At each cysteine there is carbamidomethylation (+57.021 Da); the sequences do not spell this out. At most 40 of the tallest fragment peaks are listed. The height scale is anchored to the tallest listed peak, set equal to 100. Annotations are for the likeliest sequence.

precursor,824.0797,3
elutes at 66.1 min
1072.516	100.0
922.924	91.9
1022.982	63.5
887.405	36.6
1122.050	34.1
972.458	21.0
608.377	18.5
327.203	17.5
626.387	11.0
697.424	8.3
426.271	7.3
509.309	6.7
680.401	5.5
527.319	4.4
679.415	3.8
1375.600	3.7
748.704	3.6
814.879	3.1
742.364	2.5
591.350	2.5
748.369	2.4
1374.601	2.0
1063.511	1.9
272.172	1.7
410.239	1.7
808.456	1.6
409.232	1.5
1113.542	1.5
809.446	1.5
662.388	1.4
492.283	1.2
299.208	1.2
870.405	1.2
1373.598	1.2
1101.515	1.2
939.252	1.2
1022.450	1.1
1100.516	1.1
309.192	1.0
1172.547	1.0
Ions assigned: 272.172 y2 +PR; 409.232 y3 +H; 870.405 y7; 887.405 y15^2+; 922.924 y16^2+ +A; 972.458 y17^2+ +V; 1022.982 y18^2+ +T; 1072.516 y19^2+ +V; 1122.050 y20^2+ +V; 748.369 y20^3+; 327.203 b3 +NLV; 426.271 b4 +V; 527.319 b5 +T; 626.387 b6 +V; 697.424 b7 +A; 1063.511 y19-H2O^2+; 1113.542 y20-NH3^2+; 309.192 b3-H2O; 509.309 b5-H2O; 608.377 b6-H2O; 679.415 b7-H2O; 680.401 b7-NH3; 808.456 b8-H2O; 809.446 b8-NH3; 299.208 a3; 748.704 y20^3+ M+1
Ranked matches:
* NLVVTVAEPTFEATQQMMAHPR: good
Elemental formula: C107H172N30O33S2
Intensity explained: 95%
Bonds covered: 9 of 21
Observed mass: 2469.217 Da
Residues whose order the peaks leave open: N1-L2, E8-Q15, Q16-A19, P21-R22

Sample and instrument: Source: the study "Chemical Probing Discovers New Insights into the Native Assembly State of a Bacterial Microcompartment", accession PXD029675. Species sampled: Salmonella enterica subsp. enterica serovar Typhimurium str. LT2. Experimental condition: strain: LT2; treatment: DSSO cross-linker. Proteolysis was carried out with trypsin. Setup: Orbitrap Fusion Lumos, CID.